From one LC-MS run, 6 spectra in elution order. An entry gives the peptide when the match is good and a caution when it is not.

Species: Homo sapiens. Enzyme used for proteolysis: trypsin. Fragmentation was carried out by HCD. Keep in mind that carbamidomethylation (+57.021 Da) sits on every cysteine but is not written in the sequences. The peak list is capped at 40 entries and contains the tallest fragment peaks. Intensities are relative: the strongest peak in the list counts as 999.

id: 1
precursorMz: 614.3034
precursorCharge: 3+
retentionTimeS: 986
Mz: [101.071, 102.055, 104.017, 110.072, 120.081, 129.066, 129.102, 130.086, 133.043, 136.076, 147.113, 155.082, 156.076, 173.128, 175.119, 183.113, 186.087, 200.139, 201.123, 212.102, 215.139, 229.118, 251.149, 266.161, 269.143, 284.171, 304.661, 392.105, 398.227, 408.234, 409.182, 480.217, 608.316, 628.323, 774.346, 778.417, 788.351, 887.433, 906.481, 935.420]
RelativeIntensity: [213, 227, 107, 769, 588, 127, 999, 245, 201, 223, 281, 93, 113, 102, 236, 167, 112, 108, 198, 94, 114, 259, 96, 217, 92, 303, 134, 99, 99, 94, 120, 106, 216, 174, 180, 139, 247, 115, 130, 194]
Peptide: KAAHEALGQFCCALHK
Conf.: very strong, 99%
Close rivals: none
Calculated monoisotopic mass: 1839.8872 Da; Intensity explained: 74%; Organism: Homo sapiens
Peak identities:
- immonium Q, 101.071
- immonium E, 102.055
- immonium H, 110.072
- immonium F, 120.081
- y1-H2O, 129.102
- y1-NH3, 130.086
- immonium C(cam), 133.043
- y1, 147.113
- b2-NH3, 183.113
- internal GQ, 186.087
- b2, 200.139
- internal LH, 251.149
- y2-H2O, 266.161
- b5²⁺, 269.143
- y2, 284.171
- b6²⁺, 304.661
- internal CCA, 392.105
- b4, 408.234
- internal AAHE, 409.182
- b6, 608.316
- y5, 628.323
- b8, 778.417
- y6, 788.351
- b9, 906.481
- y7, 935.420

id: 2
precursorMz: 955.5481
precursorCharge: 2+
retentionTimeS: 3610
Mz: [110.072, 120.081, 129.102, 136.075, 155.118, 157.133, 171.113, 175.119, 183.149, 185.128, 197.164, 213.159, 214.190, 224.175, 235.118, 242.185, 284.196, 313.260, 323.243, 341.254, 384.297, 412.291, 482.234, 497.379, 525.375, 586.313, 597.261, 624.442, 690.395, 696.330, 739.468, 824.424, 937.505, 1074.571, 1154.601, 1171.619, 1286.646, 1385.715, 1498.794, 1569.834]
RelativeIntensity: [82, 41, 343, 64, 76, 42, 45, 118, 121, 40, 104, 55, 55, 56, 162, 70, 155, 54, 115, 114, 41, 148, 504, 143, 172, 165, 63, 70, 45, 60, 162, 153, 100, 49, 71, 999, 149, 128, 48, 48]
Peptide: KLVAIVDPHIKVDSGYR
Conf.: very strong, 99%
Close rivals: none
Calculated monoisotopic mass: 1909.0785 Da; Intensity explained: 87%; Organism: Homo sapiens
Peak identities:
- immonium H, 110.072
- immonium Y, 136.075
- internal AI-CO, 157.133
- internal VA, 171.113
- y1, 175.119
- internal AI, 185.128
- internal LV, 213.159
- a2, 214.190
- b2-H2O, 224.175
- internal PH, 235.118
- b2, 242.185
- internal LVA, 284.196
- a3, 313.260
- b3-H2O, 323.243
- b3, 341.254
- a4, 384.297
- b4, 412.291
- y4, 482.234
- a5, 497.379
- b5, 525.375
- y10²⁺, 586.313
- y5, 597.261
- b6, 624.442
- internal PHIKVD, 690.395
- y6, 696.330
- b7, 739.468
- y7, 824.424
- y8, 937.505
- y9, 1074.571
- y10-NH3, 1154.601
- y10, 1171.619
- y11, 1286.646
- y12, 1385.715
- y13, 1498.794
- y14, 1569.834

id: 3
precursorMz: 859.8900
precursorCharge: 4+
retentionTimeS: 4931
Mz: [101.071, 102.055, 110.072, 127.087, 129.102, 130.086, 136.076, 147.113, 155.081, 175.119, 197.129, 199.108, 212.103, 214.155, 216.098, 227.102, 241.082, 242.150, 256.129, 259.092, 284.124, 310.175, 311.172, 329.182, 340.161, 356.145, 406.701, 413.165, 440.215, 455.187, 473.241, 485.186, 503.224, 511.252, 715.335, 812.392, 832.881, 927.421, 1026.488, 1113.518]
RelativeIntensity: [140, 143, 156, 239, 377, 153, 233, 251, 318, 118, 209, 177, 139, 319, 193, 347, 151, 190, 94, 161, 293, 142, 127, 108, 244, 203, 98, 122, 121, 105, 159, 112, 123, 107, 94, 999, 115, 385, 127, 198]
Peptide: QLSQATAAATNHTTDN[Deamidated]GVGPEEESVDPNQYYK
Conf.: moderate, 70%
Close rivals: QLSQATAAATN[Deamidated]HTTDNGVGPEEESVDPNQYYK, very weak, 15%
Same sequence; the site is what is uncertain.
Organism: Homo sapiens
Peak identities (best match):
- a1, 101.071
- immonium E, 102.055
- immonium H, 110.072
- internal GP-CO, 127.087
- y1-H2O, 129.102
- y1-NH3, 130.086
- immonium Y, 136.076
- y1, 147.113
- internal GP, 155.081
- internal PE-CO, 199.108
- internal PN, 212.103
- a2, 214.155
- internal SQ, 216.098
- internal PE, 227.102
- internal EE-H2O, 241.082
- b2, 242.150
- internal EE, 259.092
- internal GPE, 284.124
- y2, 310.175
- b3-H2O, 311.172
- b3, 329.182
- internal HTT, 340.161
- internal PEE, 356.145
- y6²⁺, 406.701
- internal GPEE, 413.165
- b4-NH3, 440.215
- internal HTTD, 455.187
- y3, 473.241
- internal PEEE, 485.186
- internal PNQY, 503.224
- b5-NH3, 511.252
- y5, 715.335
- y6, 812.392
- y7, 927.421
- y8, 1026.488
- y9, 1113.518

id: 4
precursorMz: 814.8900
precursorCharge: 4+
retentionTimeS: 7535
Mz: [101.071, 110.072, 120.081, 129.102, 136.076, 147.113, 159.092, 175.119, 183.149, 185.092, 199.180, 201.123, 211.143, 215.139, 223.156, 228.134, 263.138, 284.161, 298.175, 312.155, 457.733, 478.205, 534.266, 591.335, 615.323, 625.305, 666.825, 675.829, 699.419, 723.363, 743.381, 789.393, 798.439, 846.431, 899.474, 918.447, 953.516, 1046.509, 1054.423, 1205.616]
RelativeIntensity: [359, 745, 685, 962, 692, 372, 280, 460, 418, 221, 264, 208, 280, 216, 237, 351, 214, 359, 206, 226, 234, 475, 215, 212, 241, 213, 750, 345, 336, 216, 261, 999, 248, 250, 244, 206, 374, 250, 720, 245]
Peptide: SLRPHHDASTFTINIALN[Deamidated]NVGEDFQGGGCK
Conf.: weak, 40%
Close rivals: SLRPHHDASTFTINIALNN[Deamidated]VGEDFQGGGCK, very weak, 35%; SLRPHHDASTFTIN[Deamidated]IALNNVGEDFQGGGCK, very weak, 10%
Same sequence; the site is what is uncertain.
Organism: Homo sapiens
Peak identities (best match):
- immonium Q, 101.071
- immonium H, 110.072
- immonium F, 120.081
- y1-H2O, 129.102
- y1, 147.113
- b2, 201.123
- internal TI, 215.139
- internal IN, 228.134
- b8²⁺, 457.733
- y5, 478.205
- b5, 591.335
- b11²⁺, 625.305
- b12-H2O²⁺, 666.825
- b12²⁺, 675.829
- b13-H2O²⁺, 723.363
- b14²⁺, 789.393
- y10, 1054.423

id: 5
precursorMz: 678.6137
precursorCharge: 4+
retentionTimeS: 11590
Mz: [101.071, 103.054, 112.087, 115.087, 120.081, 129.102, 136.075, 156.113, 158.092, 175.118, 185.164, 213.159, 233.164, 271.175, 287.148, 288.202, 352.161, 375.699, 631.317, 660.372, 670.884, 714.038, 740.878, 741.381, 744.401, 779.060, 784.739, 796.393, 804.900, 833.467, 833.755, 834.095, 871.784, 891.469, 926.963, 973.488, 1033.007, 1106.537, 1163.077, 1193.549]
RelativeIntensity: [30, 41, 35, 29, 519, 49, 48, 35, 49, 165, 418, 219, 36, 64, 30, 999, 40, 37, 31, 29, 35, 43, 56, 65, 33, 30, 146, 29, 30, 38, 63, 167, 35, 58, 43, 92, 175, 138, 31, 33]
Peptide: VLFPDRYVLQGFFRPSETVGDLR
Conf.: strong, 90%
Close rivals: none
Calculated monoisotopic mass: 2710.4231 Da; Intensity explained: 79%; Organism: Homo sapiens
Peak identities:
- immonium Q, 101.071
- immonium R-NH3, 112.087
- immonium F, 120.081
- immonium Y, 136.075
- y1-NH3, 158.092
- y1, 175.118
- a2, 185.164
- b2, 213.159
- y2-NH3, 271.175
- y2, 288.202
- internal PDRYV, 631.317
- y6, 660.372
- y13²⁺, 740.878
- y13²⁺ isotope, 741.381
- internal PDRYVL, 744.401
- y20³⁺, 784.739
- y14-NH3²⁺, 796.393
- y14²⁺, 804.900
- y21³⁺, 833.755
- y21³⁺ isotope, 834.095
- b7, 891.469
- y9, 973.488

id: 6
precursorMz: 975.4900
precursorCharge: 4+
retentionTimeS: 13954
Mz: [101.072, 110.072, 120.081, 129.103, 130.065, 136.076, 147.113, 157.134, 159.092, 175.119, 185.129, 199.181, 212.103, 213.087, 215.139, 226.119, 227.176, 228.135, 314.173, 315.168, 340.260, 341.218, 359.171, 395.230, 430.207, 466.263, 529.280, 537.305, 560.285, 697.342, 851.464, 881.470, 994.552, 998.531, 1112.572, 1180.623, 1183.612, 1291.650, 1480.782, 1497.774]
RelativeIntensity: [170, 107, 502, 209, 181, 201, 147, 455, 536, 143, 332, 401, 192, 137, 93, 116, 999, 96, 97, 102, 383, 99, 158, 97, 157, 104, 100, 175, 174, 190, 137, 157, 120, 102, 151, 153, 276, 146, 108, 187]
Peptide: AIETQPNFAVAWSNLGCVFNAQGEIWLAIHHFEK isolated at M+1
Conf.: weak, 55%
Close rivals: none
Peak identities:
- immonium Q, 101.072
- immonium H, 110.072
- immonium F, 120.081
- y1-H2O, 129.103
- y1, 147.113
- a2, 157.134
- immonium W, 159.092
- b2, 185.129
- b3, 314.173
- internal SNL, 315.168
- internal PNF, 359.171
- internal PNFA, 430.207
- internal PNFAV, 529.280
- y4, 560.285
- y5, 697.342
- y7, 881.470
- y8, 994.552
- y9, 1180.623